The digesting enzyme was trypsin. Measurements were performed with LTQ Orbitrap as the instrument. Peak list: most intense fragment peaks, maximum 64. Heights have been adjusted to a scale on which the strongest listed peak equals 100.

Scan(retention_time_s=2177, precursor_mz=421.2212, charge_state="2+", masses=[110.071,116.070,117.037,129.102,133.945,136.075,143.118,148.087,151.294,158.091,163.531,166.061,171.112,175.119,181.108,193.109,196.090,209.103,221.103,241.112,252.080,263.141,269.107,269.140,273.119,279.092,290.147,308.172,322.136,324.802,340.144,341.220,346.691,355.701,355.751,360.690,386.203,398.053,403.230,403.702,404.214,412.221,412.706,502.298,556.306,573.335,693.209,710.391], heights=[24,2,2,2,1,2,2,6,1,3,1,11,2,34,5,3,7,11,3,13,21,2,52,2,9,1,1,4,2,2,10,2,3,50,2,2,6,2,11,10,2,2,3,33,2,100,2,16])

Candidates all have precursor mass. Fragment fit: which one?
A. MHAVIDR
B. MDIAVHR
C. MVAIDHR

A = MHAVIDR. Matched b and y fragment ions: 9 for A, 3 for B and 3 for C.

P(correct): 99%
Explained peaks: y1 175.119, y2 290.147, y3 403.230, y4 502.298, y5 573.335, y6 710.391, y6^2 355.701, b2 269.107, b3 340.144, y1-17 158.091, y2-17 273.119, y3-17 386.203, y5-17 556.306, y6-18^2 346.691, b3-18 322.136, a2 241.112, prec-17^2 412.706, AV-28 internal 143.118, AV internal 171.112, HA-28 internal 181.108, HA internal 209.103, HAV internal 308.172, imm(H) 110.071